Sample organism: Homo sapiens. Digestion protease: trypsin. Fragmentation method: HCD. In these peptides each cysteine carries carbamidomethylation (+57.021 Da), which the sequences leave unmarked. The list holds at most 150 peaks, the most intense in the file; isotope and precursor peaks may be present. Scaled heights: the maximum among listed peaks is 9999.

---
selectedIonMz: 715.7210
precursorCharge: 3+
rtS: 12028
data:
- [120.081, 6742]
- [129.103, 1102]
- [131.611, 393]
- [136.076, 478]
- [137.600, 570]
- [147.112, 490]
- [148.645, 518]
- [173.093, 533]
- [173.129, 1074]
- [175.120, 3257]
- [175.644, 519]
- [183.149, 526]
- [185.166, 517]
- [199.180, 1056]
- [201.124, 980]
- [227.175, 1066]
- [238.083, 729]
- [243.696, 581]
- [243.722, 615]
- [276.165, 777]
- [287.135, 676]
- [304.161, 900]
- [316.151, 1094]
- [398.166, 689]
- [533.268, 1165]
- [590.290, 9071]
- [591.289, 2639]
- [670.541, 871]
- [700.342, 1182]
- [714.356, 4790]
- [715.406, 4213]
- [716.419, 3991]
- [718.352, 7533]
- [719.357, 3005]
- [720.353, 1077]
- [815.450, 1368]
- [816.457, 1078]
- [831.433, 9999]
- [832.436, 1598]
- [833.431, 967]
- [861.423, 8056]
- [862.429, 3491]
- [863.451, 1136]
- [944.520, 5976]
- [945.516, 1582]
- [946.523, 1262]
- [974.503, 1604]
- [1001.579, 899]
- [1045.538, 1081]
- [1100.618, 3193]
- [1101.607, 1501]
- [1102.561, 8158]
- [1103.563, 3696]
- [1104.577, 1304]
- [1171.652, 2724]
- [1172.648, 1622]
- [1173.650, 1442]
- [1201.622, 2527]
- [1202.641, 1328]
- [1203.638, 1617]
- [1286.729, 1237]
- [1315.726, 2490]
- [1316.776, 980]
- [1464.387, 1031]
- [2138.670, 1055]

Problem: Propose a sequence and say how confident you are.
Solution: RSLEGGNFIAGVLIQGTQER, firm

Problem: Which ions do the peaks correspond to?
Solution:
831.433  y7+
590.290  y5+
1102.561  b11+
861.423  b8+
718.352  y6+
120.081  immonium F
944.520  y8+
1103.563  b11+ isotope
862.429  b8+ isotope
175.120  y1+
1100.618  y10+
719.357  y6+ isotope
1171.652  y11+
591.289  y5+ isotope
1201.622  b12+
1172.648  y11+ isotope
974.503  b9+
832.436  y7+ isotope
945.516  y8+ isotope
1173.650  y11+ 2nd isotope
1104.577  b11+ 2nd isotope
946.523  y8+ 2nd isotope
700.342  y6-H2O+
533.268  y4+
1045.538  b10+
173.129  SL-CO internal
227.175  LI internal
199.180  LI-CO internal
201.124  SL internal
833.431  a8+
304.161  y2+
287.135  y2-NH3+

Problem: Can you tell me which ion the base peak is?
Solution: The ion at m/z 831.433 is y7+, corresponding to the last 7 residues (IQGTQER), charge 1+.

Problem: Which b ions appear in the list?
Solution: b8, b9, b10, b11 and b12.

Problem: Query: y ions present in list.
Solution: y1, y2, y4, y5, y6, y7, y8, y10 and y11.

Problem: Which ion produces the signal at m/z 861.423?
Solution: The m/z 861.423 peak is b8+, meaning the first 8 residues (RSLEGGNF), charge 1+.